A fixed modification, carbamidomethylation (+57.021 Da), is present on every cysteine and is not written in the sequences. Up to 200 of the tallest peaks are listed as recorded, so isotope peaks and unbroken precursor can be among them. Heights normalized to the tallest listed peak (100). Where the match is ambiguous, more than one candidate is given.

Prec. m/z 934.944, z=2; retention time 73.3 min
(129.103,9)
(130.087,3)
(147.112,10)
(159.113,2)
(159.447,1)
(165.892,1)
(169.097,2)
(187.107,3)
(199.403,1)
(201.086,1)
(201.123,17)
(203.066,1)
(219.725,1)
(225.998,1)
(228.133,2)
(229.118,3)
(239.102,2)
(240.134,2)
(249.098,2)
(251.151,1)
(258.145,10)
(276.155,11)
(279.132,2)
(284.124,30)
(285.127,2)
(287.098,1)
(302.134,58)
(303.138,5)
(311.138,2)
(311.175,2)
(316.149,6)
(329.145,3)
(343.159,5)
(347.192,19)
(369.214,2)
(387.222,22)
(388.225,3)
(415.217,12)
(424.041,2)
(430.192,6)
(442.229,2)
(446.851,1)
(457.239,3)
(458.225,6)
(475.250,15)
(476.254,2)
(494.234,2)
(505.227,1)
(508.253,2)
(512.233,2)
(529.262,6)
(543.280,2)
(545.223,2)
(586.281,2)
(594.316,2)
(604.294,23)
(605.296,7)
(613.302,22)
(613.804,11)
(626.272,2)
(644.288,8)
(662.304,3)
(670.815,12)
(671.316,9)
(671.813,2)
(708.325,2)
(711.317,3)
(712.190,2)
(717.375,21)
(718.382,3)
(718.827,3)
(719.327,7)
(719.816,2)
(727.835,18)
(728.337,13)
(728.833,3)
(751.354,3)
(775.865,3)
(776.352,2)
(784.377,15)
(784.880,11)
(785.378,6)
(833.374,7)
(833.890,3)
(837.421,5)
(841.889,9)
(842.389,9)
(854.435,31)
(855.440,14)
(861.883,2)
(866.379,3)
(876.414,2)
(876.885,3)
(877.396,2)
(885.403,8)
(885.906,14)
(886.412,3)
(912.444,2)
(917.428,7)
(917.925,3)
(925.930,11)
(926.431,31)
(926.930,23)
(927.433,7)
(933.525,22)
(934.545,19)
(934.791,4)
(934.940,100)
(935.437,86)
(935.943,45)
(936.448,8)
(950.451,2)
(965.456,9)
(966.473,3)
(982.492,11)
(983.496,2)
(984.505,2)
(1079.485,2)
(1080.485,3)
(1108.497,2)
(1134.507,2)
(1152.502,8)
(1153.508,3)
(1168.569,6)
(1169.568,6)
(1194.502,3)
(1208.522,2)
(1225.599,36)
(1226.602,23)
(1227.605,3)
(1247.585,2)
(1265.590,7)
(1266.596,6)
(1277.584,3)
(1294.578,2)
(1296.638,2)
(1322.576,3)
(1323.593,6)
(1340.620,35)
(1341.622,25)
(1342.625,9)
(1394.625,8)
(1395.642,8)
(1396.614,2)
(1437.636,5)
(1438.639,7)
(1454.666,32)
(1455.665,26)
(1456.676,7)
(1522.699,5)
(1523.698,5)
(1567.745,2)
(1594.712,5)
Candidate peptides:
  VSDINN[Deamidated]GWQHLEQAEK [99%]
Elemental formula: C80H121N23O29; Theoretical neutral mass: 1867.8701 Da; Bonds covered: 15 of 15; Protein's organism: Homo sapiens; Precursor neutral mass: 1867.873 Da
Identified fragments:
  129.10 y1-H2O
  130.09 y1-NH3
  147.11 y1
  159.11 a2
  169.10 b2-H2O
  187.11 b2
  201.09 internal AE
  201.12 internal DI-CO
  203.07 internal SD
  228.13 internal IN
  229.12 internal DI
  251.15 internal HL
  258.15 y2-H2O
  276.16 y2
  284.12 b3-H2O
  285.13 b3-H2O isotope
  287.10 internal NN[Deamidated]G
  302.13 b3
  303.14 b3 isotope
  316.15 internal SDI
  329.15 internal EQA
  343.16 internal DIN
  347.19 y3
  387.22 a4
  388.23 a4 isotope
  415.22 b4
  430.19 internal SDIN
  442.23 internal LEQA
  457.24 y4-H2O
  458.23 y4-NH3
  475.25 y4
  476.25 y4 isotope
  508.25 internal QHLE
  512.23 b5-NH3
  529.26 b5
  586.28 y5-H2O
  604.29 y5
  605.30 y5 isotope
  613.30 y10^2
  613.80 y10^2 isotope
  626.27 b6-H2O
  644.29 b6
  662.30 y11-NH3^2
  670.82 y11^2
  671.32 y11^2 isotope
  671.81 y11^2 2nd isotope
  717.38 y6
  718.38 y6 isotope
  718.83 y12-H2O^2
  719.33 y12-NH3^2
  727.84 y12^2
  728.34 y12^2 isotope
  728.83 y12^2 2nd isotope
  775.87 y13-NH3^2
  784.38 y13^2
  784.88 y13^2 isotope
  785.38 y13^2 2nd isotope
  833.37 y14-NH3^2
  841.89 y14^2
  842.39 y14^2 isotope
  854.44 y7
  855.44 y7 isotope
  861.88 b15^2
  876.89 y15-NH3^2
  885.40 y15^2
  885.91 y15^2 isotope
  886.41 y15^2 2nd isotope
  925.93 precursor-H2O^2
  926.43 precursor-NH3^2
  926.93 precursor-NH3^2 isotope
  927.43 precursor-NH3^2 2nd isotope
  934.94 precursor^2
  935.44 precursor^2 isotope
  935.94 precursor^2 2nd isotope
  936.45 precursor^2 3rd isotope
  982.49 y8
  983.50 y8 isotope
  984.51 y8 2nd isotope
  1152.50 b10
  1153.51 b10 isotope
  1168.57 y9
  1169.57 y9 isotope
  1225.60 y10
  1226.60 y10 isotope
  1227.61 y10 2nd isotope
  1247.59 b11-H2O
  1265.59 b11
  1266.60 b11 isotope
  1323.59 y11-NH3
  1340.62 y11
  1341.62 y11 isotope
  1342.63 y11 2nd isotope
  1394.63 b12
  1437.64 y12-NH3
  1438.64 y12-NH3 isotope
  1454.67 y12
  1455.67 y12 isotope
  1456.68 y12 2nd isotope
  1522.70 b13
  1523.70 b13 isotope
  1567.75 y13

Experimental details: Sample source (organism): Homo sapiens. Sample details: strain: LoVo. Peptides were fragmented with HCD.